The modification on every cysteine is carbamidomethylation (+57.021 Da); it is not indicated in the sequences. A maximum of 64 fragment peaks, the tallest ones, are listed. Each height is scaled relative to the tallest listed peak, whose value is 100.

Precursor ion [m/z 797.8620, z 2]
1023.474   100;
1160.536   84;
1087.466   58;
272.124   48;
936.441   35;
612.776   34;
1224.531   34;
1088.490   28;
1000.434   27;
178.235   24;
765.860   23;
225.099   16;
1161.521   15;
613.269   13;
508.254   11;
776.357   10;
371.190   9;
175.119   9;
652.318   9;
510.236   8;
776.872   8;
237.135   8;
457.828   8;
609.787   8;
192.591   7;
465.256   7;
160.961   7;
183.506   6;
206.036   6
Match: [Carbamyl]-DIVHSGLDYTM[Oxidation]ER
Conf.: 75%
Precursor neutral mass: 1593.709 Da
Identified fragments:
1023.474	y9-CH4SO
1160.536	y10-CH4SO
1087.466	y9
272.124	b2
936.441	y8-CH4SO
612.776	y10 2+
1224.531	y10
1000.434	y8
765.860	prec-CH4SO 2+
508.254	b4
371.190	b3
175.119	y1
652.318	b6

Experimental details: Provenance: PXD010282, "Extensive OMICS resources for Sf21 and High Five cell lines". The study's record names Spodoptera frugiperda and Trichoplusia ni. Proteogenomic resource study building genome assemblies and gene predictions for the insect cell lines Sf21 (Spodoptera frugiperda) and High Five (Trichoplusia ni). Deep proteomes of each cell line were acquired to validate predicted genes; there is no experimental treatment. Recorded for this sample: strain: High Five; material: cells; extract: tryptic peptides, high pH reversed-phase prefractionated; method: MaxQuant Andromeda peak list, HCD FTMS. Digestion was done with trypsin. Charge deconvolution was applied to those fragments whose charge was readable.